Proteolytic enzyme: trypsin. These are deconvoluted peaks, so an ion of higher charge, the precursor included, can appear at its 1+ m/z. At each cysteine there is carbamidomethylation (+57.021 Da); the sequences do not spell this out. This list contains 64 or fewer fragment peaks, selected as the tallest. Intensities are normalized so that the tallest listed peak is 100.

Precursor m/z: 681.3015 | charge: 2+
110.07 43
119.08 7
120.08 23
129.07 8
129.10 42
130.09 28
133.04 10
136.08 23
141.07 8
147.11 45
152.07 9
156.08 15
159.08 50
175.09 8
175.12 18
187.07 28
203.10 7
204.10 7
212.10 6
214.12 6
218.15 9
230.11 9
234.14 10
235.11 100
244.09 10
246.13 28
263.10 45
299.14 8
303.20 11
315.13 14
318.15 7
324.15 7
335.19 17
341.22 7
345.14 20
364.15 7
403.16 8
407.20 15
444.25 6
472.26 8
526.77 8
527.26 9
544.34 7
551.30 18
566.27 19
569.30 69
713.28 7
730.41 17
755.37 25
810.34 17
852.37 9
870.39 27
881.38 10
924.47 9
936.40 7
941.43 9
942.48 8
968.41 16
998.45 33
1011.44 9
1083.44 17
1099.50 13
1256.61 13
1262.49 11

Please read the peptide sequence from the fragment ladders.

For precursor m/z 681.3015 and charge 2+: neutral mass 1360.588 Da.

From a start of water plus a proton (19.018), the y ions read from the C-terminal end:
y1 147.11: +128.09 = K
y2 234.14: +87.03 = S
y3 335.19: +101.05 = T
y4 472.26: +137.07 = H
y5 569.30: +97.04 = P
y ion 755.37: +186.07 = maybe W, or A + D, or E + G; order not shown
y ion 870.39: +115.02 = D
y ion 941.43: +71.04 = A
y ion 998.45: +57.02 = G
y ion 1099.50: +101.05 = T
MH+ - last y ion: 262.10 = maybe D + F, or M + M; order not shown

b series, N-terminal residue first, counted from a proton (1.007):
b2 263.10: +262.09 = maybe D + F, or M + M; order not shown
b3 364.15: +101.05 = T

These steps get as far as {262.09}TGAD{186.07}PHTSK, leaving the gaps open.

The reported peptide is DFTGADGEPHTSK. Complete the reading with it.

The gap of 262.09 is DF, calculated 262.095.
The gap of 186.07 is GE, calculated 186.064.
Peptide mass: 1360.590 Da (calculated).

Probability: 0.99
Fragment matches: immonium H 110.07 | immonium F 120.08 | int(GA) 129.07 | y1-H2O 129.10 | y1-NH3 130.09 | int(TG-H2O) 141.07 | y1 147.11 | int(TG) 159.08 | int(AD) 187.07 | int(TGA-H2O) 212.10 | int(TGA) 230.11 | y2 234.14 | a2 235.11 | int(GAD) 244.09 | b2 263.10 | y3 335.19 | int(TGAD) 345.14 | b3 364.15 | b4-H2O 403.16 | y4 472.26 | y5-H2O 551.30 | y5 569.30 | y7 755.37 | y8 870.39 | y9 941.43 | y10 998.45 | y11 1099.50